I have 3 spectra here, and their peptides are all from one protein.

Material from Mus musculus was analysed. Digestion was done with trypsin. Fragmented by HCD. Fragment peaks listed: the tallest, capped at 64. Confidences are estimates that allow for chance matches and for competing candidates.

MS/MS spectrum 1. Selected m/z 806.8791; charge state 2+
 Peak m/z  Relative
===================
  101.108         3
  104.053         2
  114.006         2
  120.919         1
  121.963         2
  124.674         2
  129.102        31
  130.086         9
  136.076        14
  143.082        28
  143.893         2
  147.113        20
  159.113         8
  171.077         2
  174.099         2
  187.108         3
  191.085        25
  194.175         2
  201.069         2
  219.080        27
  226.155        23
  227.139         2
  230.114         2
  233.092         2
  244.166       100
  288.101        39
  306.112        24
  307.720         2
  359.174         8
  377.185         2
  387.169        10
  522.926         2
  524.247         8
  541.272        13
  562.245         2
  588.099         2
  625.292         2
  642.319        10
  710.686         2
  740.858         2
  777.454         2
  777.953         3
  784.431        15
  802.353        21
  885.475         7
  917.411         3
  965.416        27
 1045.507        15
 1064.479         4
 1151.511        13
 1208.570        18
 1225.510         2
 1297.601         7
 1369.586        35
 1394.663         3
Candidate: SMSVYC(cam)TPTRADPK (0.99)
Explained peaks: y1 at 147.113 | y2 at 244.166 | y7 at 784.431 | y8 at 885.475 | y9 at 1045.507 | y10 at 1208.570 | y12 at 1394.663 | b2 at 219.080 | b3 at 306.112 | b12 at 1369.586 | y1-18 at 129.102 | y1-17 at 130.086 | y2-18 at 226.155 | y2-17 at 227.139 | b2-18 at 201.069 | b3-18 at 288.101 | b4-18 at 387.169 | a2 at 191.085 | SV-28 internal at 159.113 | SV internal at 187.108 | PTRAD internal at 541.272 | immonium K at 101.108 | immonium M at 104.053 | immonium Y at 136.076

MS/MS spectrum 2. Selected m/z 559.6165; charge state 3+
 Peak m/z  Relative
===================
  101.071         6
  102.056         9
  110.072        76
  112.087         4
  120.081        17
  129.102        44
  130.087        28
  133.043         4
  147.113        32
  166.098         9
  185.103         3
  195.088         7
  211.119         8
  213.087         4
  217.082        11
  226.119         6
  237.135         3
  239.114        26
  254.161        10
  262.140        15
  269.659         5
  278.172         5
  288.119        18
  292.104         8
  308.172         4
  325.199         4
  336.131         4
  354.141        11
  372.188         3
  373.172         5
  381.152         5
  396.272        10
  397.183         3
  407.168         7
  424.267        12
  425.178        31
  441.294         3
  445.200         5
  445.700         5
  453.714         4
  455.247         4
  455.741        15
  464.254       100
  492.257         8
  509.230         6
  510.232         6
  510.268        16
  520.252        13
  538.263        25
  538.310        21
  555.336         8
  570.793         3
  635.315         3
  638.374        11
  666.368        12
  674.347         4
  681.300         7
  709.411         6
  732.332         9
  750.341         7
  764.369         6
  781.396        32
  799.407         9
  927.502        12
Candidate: HTDAIPDPRAVNQDK (0.99)
Explained peaks: y1 at 147.113 | y2 at 262.140 | y6 at 674.347 | y8 at 927.502 | y8^2 at 464.254 | b2 at 239.114 | b3 at 354.141 | b4 at 425.178 | b5 at 538.263 | b6 at 635.315 | b7 at 750.341 | y1-18 at 129.102 | y1-17 at 130.087 | y3-18 at 372.188 | y3-17 at 373.172 | y8-18^2 at 455.247 | y8-17^2 at 455.741 | b3-18 at 336.131 | b4-18 at 407.168 | b5-18 at 520.252 | b7-18 at 732.332 | a2 at 211.119 | a4 at 397.183 | a5 at 510.268 | PD internal at 213.087 | TD internal at 217.082 | PR internal at 254.161 | TDA internal at 288.119 | PRA internal at 325.199 | PRAV internal at 424.267 | PRAVN internal at 538.310 | PRAVNQ internal at 666.368 | immonium Q at 101.071 | immonium H at 110.072 | immonium R-17 at 112.087

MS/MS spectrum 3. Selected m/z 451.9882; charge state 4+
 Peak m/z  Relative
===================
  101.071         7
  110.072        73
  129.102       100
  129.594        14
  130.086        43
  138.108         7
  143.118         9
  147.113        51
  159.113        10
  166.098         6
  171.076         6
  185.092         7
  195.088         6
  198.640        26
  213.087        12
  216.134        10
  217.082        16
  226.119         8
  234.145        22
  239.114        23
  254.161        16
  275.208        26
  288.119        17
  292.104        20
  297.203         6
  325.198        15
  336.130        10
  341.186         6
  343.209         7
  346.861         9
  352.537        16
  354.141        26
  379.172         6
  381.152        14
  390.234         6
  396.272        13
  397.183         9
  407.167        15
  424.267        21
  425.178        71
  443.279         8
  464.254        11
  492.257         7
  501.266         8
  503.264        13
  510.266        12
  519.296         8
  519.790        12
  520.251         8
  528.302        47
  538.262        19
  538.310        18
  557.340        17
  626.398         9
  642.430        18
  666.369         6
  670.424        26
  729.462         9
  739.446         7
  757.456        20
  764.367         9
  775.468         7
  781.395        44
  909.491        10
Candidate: HTDAIPDPRAVNQDKK (0.99)
Explained peaks: y1 at 147.113 | y2 at 275.208 | y2^2 at 138.108 | y3 at 390.234 | y9^2 at 528.302 | y9^3 at 352.537 | b2 at 239.114 | b3 at 354.141 | b4 at 425.178 | b5 at 538.262 | y1-18 at 129.102 | y1-17 at 130.086 | y2-17^2 at 129.594 | y4-17 at 501.266 | y9-18^2 at 519.296 | y9-17^2 at 519.790 | b3-18 at 336.130 | b4-18 at 407.167 | b5-18 at 520.251 | a4 at 397.183 | a5 at 510.266 | PD-28 internal at 185.092 | PD internal at 213.087 | TD internal at 217.082 | PR internal at 254.161 | TDA internal at 288.119 | PRA internal at 325.198 | PRAV internal at 424.267 | PRAVN internal at 538.310 | PRAVNQ internal at 666.369 | immonium Q at 101.071 | immonium H at 110.072

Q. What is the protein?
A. Sarcoplasmic/endoplasmic reticulum calcium ATPase 3 (Atp2a3, Q64518).

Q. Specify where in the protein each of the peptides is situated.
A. HTDAIPDPRAVNQDK (190-204), HTDAIPDPRAVNQDKK (190-205), SMSVYCTPTRADPK (493-506).

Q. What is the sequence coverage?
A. 30/999 residues (3%).